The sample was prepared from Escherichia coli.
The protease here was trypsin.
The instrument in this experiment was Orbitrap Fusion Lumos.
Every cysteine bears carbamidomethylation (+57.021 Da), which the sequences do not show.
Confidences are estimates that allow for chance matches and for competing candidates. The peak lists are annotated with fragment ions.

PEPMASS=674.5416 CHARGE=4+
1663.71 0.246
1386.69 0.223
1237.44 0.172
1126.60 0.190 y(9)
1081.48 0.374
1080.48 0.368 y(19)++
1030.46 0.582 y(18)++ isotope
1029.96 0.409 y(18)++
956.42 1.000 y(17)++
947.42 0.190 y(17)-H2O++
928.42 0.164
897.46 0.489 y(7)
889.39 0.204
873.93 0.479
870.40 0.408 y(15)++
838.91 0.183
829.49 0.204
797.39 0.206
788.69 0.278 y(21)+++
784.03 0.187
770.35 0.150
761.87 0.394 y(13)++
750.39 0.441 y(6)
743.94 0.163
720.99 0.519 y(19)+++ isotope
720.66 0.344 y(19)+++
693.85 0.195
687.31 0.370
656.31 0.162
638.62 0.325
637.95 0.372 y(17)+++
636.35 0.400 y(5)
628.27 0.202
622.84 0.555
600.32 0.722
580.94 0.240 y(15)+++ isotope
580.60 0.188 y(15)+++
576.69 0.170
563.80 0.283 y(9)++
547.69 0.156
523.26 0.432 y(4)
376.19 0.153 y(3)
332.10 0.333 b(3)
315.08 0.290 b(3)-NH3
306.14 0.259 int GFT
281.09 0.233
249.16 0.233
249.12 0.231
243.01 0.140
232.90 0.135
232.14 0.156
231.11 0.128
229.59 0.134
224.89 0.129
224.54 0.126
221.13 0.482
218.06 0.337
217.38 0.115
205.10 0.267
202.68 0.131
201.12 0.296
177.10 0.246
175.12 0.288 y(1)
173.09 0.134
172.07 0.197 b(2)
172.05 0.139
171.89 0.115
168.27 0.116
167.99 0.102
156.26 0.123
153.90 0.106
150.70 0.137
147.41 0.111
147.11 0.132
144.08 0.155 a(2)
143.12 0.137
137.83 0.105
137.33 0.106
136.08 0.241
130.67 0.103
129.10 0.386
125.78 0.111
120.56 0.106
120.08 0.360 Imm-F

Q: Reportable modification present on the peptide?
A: No modification to report.

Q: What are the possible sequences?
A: NGCGFTFGDGCHGSDTKFNLFNSR, 99%

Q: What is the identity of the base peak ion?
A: Identity of m/z 956.42: y(17)++ - the last 17 residues (GDGCHGSDTKFNLFNSR), charge 2+.

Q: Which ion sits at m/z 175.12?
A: The m/z 175.12 peak is y(1), meaning the last residue (R), charge 1+.